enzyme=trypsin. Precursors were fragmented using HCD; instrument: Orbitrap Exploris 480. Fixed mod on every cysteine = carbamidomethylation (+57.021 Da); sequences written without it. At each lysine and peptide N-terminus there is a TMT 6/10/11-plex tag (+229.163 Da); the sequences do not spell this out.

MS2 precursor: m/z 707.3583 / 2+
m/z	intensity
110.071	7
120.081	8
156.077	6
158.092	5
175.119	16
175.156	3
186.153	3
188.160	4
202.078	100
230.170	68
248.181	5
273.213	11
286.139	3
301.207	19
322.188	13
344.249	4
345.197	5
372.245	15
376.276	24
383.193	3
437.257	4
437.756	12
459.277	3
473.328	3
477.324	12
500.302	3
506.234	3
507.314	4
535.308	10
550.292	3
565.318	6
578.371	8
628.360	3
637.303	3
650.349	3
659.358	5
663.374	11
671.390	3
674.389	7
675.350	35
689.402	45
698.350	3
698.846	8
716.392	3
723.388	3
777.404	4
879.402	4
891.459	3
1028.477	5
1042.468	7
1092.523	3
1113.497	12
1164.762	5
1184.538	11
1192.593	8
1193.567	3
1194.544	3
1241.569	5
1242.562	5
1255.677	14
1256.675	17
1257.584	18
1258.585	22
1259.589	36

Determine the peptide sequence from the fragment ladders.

For precursor m/z 707.3583 and charge 2+: neutral mass 1412.702 Da.

y series, C-terminal end first, starting from the mass of water plus a proton (19.018):
y1 175.119: +156.101 = R
y2 322.188: +147.069 = F
y? 637.303: +315.115 = a gap that fits E + W (order open)
y? 879.402: +242.099 = a gap that fits N + Q (order open)
y? 1042.468: +163.066 = Y
y? 1113.497: +71.029 = A
Delta (MH+ - last y): 300.21 = A with the terminal +229.16

For the b series, read from the N-terminus and start from a proton (1.007):
b1 301.207: +300.200 = A with the terminal +229.16
b2 372.245: +71.038 = A
b3 535.308: +163.063 = Y
b4 663.374: +128.066 = Q
b5 777.404: +114.030 = N
b6 891.459: +114.055 = N
b8 1092.523: +201.064 = a gap that fits N + S (order open)
The gap from the last b ion to the whole peptide (MH+, less water) is 303.18, which corresponds to a gap that fits F + R (order open)

These singly charged ions give only part of the sequence: AAYQNN(201.064 Da)FR.

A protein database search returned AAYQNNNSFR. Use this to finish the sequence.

201.064 = NS (calculated 201.075)
The peptide's calculated mass is 1412.700 Da.

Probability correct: 99%
Explained peaks:
cleaved tag: 230.170
b1: 301.207
y1: 175.119
b2: 372.245
y2: 322.188
y9: 1113.497
a1: 273.213
b4: 663.374
b3: 535.308
F immonium: 120.081
precursor-17^2+: 698.846
y8: 1042.468
y1-17: 158.092
a2: 344.249
a3: 507.314
y7: 879.402
b5: 777.404
b6: 891.459
y5: 637.303
precursor-18^2+: 698.350
b8: 1092.523
y4-17: 506.234